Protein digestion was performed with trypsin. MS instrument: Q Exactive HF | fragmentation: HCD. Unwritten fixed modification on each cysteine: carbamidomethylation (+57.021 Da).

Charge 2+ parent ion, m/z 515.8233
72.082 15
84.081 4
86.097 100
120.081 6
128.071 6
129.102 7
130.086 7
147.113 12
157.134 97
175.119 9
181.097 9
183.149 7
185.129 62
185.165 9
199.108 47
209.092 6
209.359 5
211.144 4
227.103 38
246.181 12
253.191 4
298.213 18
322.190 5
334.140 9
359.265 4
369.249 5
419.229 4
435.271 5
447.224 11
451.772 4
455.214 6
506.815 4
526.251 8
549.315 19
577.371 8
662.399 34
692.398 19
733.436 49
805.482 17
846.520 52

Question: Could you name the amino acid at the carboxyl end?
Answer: That is arginine (R).

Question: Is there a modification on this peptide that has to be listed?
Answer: No reportable modification.

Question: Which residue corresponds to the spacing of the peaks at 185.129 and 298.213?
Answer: A residue mass of 113.084, that of leucine or isoleucine (L/I), matches the observed gap of 113.084.

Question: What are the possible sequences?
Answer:
1. AILALNLFR	99%

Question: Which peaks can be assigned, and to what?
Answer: y1+ (175.119) | y2+ (322.190) | y3+ (435.271) | y4+ (549.315) | y5+ (662.399) | y6+ (733.436) | y7+ (846.520) | b2+ (185.129) | b3+ (298.213) | b4+ (369.249) | a2+ (157.134) | p-H2O++ (506.815) | immonium L/I (86.097) | immonium F (120.081)

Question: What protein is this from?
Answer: Lipid II isoglutaminyl synthase (glutamine-hydrolyzing) subunit MurT (murT, P74303), residues 140 to 148.

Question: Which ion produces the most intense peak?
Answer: The ion at m/z 86.097 is immonium L/I, corresponding to the immonium ion of leucine or isoleucine.

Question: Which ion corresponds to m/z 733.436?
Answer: The ion y6+ gives the peak at m/z 733.436; it corresponds to the last 6 residues (ALNLFR), charge 1+.